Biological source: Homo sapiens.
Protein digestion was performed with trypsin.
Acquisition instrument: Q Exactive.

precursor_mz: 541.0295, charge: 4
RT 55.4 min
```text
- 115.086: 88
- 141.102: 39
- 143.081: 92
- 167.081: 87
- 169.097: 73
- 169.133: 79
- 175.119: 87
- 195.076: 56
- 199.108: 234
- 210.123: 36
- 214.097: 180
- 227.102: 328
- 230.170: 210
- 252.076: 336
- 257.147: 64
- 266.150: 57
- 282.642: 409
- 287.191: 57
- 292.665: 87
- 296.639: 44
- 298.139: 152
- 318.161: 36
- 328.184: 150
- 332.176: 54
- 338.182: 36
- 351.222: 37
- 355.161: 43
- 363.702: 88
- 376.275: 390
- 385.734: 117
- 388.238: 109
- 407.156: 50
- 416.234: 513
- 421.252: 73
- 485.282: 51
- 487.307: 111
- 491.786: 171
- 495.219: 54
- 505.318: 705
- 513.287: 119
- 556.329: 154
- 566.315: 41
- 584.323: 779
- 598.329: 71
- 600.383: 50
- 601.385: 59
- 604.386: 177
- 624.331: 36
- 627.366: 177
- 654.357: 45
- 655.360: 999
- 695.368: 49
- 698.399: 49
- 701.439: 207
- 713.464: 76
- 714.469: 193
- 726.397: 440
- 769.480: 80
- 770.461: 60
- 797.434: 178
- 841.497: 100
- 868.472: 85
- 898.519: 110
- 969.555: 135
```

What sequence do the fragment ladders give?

The neutral mass calculated from the precursor m/z 541.0295 and charge 4+ is 2160.089 Da.

y series, read from the C-terminus, beginning at water plus a proton (19.018):
y1 376.275: +357.257 = K(+229.16)
y2 505.318: +129.043 = E
y3 604.386: +99.068 = V
y4 701.439: +97.053 = P
Final y -> MH+: 1459.66 = an open gap

Series: b; read from: N-terminus; start: a proton (1.007):
b1 287.191: +286.184 = G with the terminal +229.16
b2 416.234: +129.043 = E
b3 513.287: +97.053 = P
b4 584.323: +71.036 = A
b5 655.360: +71.037 = A
b6 726.397: +71.037 = A
b7 797.434: +71.037 = A
b8 868.472: +71.038 = A

Joining the ladders at b 868.472 and y 701.439: 592.19 = an open gap

Sequence with mass gaps: [+229.1629]-GEPAAAAA[592.19 Da]PVEK[+229.1629].

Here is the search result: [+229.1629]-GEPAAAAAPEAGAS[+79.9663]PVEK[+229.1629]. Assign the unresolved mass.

The gap of 592.19 is PEAGAS[+79.9663], calculated 592.189.
The peptide's calculated mass is 2160.087 Da.

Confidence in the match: very strong, 99%
Interpreted peaks: y(1) (376.275), y(2) (505.318), y(3) (604.386), y(4) (701.439), y(4)++ (351.222), b(1) (287.191), b(2) (416.234), b(3) (513.287), b(4) (584.323), b(5) (655.360), b(6) (726.397), b(7) (797.434), b(8) (868.472), y(2)-H2O (487.307), y(5)-H3PO4 (770.461), y(5)-H3PO4++ (385.734), y(6)-H3PO4 (841.497), y(6)-H3PO4++ (421.252), y(7)-H3PO4 (898.519), y(8)-H3PO4 (969.555), y(8)-H3PO4++ (485.282), y(10)-H3PO4++ (598.329), b(4)-H2O (566.315), a(2) (388.238), a(4) (556.329), a(5) (627.366), a(6) (698.399), int. AA-CO (115.086), int. PA-CO (141.102), int. AA (143.081), int. PA (169.097), int. EP-CO (199.108), int. EP (227.102), int. EPA (298.139), int. PEAG (355.161), whole tag (230.170)